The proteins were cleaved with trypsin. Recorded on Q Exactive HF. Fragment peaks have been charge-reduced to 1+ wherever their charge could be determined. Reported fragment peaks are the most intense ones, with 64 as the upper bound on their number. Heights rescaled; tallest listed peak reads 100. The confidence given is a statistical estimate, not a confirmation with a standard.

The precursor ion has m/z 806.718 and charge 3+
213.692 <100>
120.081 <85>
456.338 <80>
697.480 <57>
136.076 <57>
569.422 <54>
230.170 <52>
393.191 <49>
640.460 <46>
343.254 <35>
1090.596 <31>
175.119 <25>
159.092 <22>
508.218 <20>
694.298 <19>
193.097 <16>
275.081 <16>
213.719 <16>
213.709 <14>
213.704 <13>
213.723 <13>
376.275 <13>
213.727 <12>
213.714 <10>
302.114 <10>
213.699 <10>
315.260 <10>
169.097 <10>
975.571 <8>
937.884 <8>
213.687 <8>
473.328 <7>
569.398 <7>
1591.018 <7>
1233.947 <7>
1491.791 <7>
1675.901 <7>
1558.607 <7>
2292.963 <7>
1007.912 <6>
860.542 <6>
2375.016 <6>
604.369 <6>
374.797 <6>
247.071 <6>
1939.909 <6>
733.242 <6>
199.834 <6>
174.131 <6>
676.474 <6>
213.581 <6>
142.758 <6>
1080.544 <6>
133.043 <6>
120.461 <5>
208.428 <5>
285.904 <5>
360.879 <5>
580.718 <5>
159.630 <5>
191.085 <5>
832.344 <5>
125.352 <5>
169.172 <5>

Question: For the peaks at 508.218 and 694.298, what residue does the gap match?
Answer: Here the gap is 186.080, a match for tryptophan (W) with its residue mass of 186.079.

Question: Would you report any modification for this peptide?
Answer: Yes, this peptide carries a TMT 6/10/11-plex tag on the N-terminus and carbamidomethylation on C11.

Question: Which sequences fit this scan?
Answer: [TMT6plex]-LLLAGYDDFNC[Carbamidomethyl]NVWDSMR
Conf.: almost certain
Next best: none found

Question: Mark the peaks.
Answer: 120.081 imm(F) | 133.043 imm(C(cam)) | 136.076 imm(Y) | 159.092 imm(W) | 175.119 y1 | 230.170 cleaved tag | 275.081 internal-NC[Carbamidomethyl] | 302.114 internal-WD | 315.260 a1 | 343.254 b1 | 393.191 y3 | 456.338 b2 | 508.218 y4 | 569.422 b3 | 640.460 b4 | 694.298 y5 | 697.480 b5 | 860.542 b6 | 975.571 b7 | 1090.596 b8 | 1558.607 y12

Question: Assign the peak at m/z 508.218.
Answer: m/z: 508.218 | Ion: y4 | Description: the last 4 residues (DSMR), charge 1+

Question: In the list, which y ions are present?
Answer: y1, y3, y4, y5 and y12.